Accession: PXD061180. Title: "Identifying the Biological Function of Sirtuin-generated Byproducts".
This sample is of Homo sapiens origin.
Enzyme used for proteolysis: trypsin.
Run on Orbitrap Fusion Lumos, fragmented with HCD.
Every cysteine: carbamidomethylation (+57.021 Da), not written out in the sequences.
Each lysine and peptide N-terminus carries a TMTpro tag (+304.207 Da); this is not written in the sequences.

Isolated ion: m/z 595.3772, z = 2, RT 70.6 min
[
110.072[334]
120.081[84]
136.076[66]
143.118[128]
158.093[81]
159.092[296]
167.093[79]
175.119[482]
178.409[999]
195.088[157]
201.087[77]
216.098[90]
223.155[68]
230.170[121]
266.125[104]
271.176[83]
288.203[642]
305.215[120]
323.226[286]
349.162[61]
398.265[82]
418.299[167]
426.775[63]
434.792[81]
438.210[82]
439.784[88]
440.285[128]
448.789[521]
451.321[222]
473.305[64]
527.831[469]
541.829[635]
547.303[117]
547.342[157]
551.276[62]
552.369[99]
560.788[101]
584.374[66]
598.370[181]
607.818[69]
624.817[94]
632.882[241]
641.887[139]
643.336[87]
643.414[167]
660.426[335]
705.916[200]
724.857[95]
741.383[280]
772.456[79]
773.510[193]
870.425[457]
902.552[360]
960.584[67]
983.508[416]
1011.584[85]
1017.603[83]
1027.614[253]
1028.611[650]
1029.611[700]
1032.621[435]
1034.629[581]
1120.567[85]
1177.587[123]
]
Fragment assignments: 175.119 y1 +R, 288.203 y2 +L, 643.414 y5 +LIE, 772.456 y6 +E, 418.299 b1 +L, 547.342 b2 +E, 660.426 b3 +L, 773.510 b4 +I, 902.552 b5 +E, 158.093 y1-NH3, 271.176 y2-NH3, 305.215 intact tag
Sequence: LELIELR (90%); else LELELLR (10%)
Different peptides fit this precursor.
PTMs: only the fixed ones; Chemical formula: C48[13C]7H97N11[15N]2O15; Calculated monoisotopic mass: 1188.7403 Da; Error: -0.3 ppm; Intensity explained: 20%; Backbone bonds with an ion: 6 of 6; Protein's organism: Homo sapiens